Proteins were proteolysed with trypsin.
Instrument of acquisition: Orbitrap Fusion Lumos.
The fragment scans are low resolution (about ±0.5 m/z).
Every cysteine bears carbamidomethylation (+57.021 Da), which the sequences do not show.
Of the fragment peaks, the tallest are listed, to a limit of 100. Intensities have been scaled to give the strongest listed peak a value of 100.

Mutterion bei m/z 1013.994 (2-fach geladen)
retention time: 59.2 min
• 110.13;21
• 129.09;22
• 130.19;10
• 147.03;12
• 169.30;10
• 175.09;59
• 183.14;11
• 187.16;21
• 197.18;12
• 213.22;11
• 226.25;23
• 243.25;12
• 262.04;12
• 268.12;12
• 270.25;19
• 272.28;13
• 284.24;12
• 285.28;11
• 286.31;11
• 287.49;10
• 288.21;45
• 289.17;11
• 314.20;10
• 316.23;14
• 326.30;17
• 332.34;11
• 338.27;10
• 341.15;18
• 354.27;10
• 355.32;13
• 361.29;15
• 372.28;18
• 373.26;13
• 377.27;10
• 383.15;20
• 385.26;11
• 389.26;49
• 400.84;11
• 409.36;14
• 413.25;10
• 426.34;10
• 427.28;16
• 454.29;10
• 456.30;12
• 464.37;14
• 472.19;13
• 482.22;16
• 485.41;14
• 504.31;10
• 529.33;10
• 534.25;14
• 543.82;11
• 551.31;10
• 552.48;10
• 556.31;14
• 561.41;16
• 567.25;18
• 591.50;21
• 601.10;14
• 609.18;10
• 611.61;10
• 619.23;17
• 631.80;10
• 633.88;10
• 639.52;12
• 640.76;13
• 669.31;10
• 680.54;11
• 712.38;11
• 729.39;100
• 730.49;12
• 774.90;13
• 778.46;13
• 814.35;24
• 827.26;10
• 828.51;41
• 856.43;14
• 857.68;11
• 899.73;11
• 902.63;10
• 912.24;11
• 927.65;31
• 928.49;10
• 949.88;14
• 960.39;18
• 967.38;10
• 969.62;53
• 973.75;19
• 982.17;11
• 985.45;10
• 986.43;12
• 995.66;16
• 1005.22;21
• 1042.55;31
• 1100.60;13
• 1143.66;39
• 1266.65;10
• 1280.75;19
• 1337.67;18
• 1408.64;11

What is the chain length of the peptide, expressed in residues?
The peptide is 20 residues long.

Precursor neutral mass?
2025.973 Da [(m/z − 1.00728) × 2].

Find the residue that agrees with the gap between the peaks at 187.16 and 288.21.
Taking the difference yields 101.05, in agreement with threonine (T), residue mass 101.05.

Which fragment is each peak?
110.13 → Imm-H
175.09 → y1+
187.16 → b2+
270.25 → b3-H2O+
288.21 → b3+
372.28 → y3-NH3+
389.26 → y3+
454.29 → b5-H2O+
472.19 → b5+
504.31 → y4+
561.41 → y5+
712.38 → y7-NH3+
729.39 → y7+
730.49 → y7+ M+1
778.46 → y15++
828.51 → y8+
856.43 → a9+
927.65 → y9+
928.49 → y9+ M+1
1005.22 → precursor-H2O++
1042.55 → y10+
1100.60 → b11+
1143.66 → y11+
1280.75 → y12+
1337.67 → y13+
1408.64 → y14+

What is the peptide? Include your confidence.
GETLAFAGHTDVVPAGDVDR - secure

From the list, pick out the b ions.
b2, b3, b5 and b11.

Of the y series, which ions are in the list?
y1, y3, y4, y5, y7, y8, y9, y10, y11, y12, y13, y14 and y15.

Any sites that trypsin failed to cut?
Count: 0.

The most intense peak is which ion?
The peak at m/z 729.39 is assigned to y7+, which represents the last 7 residues (PAGDVDR), charge 1+.